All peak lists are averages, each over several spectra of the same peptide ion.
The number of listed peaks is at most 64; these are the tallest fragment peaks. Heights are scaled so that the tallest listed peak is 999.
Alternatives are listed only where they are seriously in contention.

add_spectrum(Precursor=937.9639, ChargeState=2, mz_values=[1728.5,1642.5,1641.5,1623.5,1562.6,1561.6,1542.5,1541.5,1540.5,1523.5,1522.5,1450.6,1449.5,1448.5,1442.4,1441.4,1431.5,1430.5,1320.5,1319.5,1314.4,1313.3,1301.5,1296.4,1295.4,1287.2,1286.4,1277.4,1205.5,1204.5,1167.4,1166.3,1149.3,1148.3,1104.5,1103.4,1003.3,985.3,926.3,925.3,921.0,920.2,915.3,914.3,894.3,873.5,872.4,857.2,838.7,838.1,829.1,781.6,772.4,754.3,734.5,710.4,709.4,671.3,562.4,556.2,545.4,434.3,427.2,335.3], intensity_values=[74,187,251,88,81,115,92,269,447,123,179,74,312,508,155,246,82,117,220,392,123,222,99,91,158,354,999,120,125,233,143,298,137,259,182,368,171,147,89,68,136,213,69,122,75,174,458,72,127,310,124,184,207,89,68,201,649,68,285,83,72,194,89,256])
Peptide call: SILIEDTC[+57.0215]AYFQVTSK 99%
Molecular formula: C83H131N19O28S | Calculated mass: 1873.9132 Da | Matched intensity: 81% | Backbone bonds with an ion: 14 of 15 | Source protein: Mucin-5B (MUC5B, Q98UI9) | Position in protein: 122-137
Interpreted peaks: 335.3 (y3), 434.3 (y4), 562.4 (y5), 709.4 (y6), 872.4 (y7), 1103.4 (y9), 1204.5 (y10), 1319.5 (y11), 1448.5 (y12), 1561.6 (y13), 781.6 (y13^2), 838.1 (y14^2), 894.3 (y15^2), 427.2 (b4), 556.2 (b5), 671.3 (b6), 772.4 (b7), 1003.3 (b9), 1166.3 (b10), 1313.3 (b11), 1441.4 (b12), 1540.5 (b13), 1641.5 (b14), 1728.5 (b15), 545.4 (y5-NH3), 925.3 (y8-H2O), 926.3 (y8-NH3), 1301.5 (y11-H2O), 1430.5 (y12-H2O), 754.3 (b7-H2O), 914.3 (b8-H2O), 985.3 (b9-H2O), 1148.3 (b10-H2O), 1295.4 (b11-H2O), 1522.5 (b13-H2O), 710.4 (y6 isotope), 873.5 (y7 isotope), 915.3 (b8-H2O isotope), 1104.5 (y9 isotope), 1149.3 (b10-H2O isotope), 1167.4 (b10 isotope), 1205.5 (y10 isotope), 1296.4 (b11-H2O isotope), 1314.4 (b11 isotope), 1320.5 (y11 isotope), 1431.5 (y12-H2O isotope), 1442.4 (b12 isotope), 1449.5 (y12 isotope), 1523.5 (b13-H2O isotope), 1541.5 (b13 isotope), 1562.6 (y13 isotope), 1642.5 (b14 isotope)

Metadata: Sample from Gallus gallus. Fragmented by CID. Fragment m/z values are accurate only to about 0.5.